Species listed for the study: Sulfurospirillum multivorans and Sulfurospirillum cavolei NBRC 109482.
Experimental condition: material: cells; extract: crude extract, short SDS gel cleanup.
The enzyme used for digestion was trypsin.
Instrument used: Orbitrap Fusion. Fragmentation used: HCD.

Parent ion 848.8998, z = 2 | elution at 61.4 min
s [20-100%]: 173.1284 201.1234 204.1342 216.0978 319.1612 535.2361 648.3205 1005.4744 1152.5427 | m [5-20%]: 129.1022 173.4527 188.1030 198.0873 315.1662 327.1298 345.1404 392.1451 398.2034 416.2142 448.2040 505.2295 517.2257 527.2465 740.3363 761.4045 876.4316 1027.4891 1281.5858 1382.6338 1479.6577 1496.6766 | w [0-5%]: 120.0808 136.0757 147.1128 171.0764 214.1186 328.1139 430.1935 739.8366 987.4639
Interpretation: TVNTEFEDLISEN[Deamidated]GK
Assignment confidence: almost certain, 99%
Could also be: none
Chemical formula: C72H113N17O30
Precursor mass error: +0.7 ppm
Intensity explained: 96%
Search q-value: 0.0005
Observed mass: 1695.785 Da
Fragment annotation: 147.1128 = y1, 204.1342 = y2, 319.1612 = y3, 448.2040 = y4, 535.2361 = y5, 648.3205 = y6, 761.4045 = y7, 876.4316 = y8, 1005.4744 = y9, 1152.5427 = y10, 1281.5858 = y11, 1382.6338 = y12, 1496.6766 = y13, 201.1234 = b2, 315.1662 = b3, 416.2142 = b4, 129.1022 = y1-H2O, 430.1935 = y4-H2O, 517.2257 = y5-H2O, 987.4639 = y9-H2O, 1479.6577 = y13-NH3, 739.8366 = y13-H2O++, 398.2034 = b4-H2O, 527.2465 = b5-H2O, 173.1284 = a2, 188.1030 = internal NT-CO, 198.0873 = internal NT-H2O, 214.1186 = internal VN, 216.0978 = internal NT, 327.1298 = internal NTE-H2O, 345.1404 = internal NTE, 392.1451 = internal FED, 505.2295 = internal FEDL, 120.0808 = F immonium, 740.3363 = y13-H2O++ isotope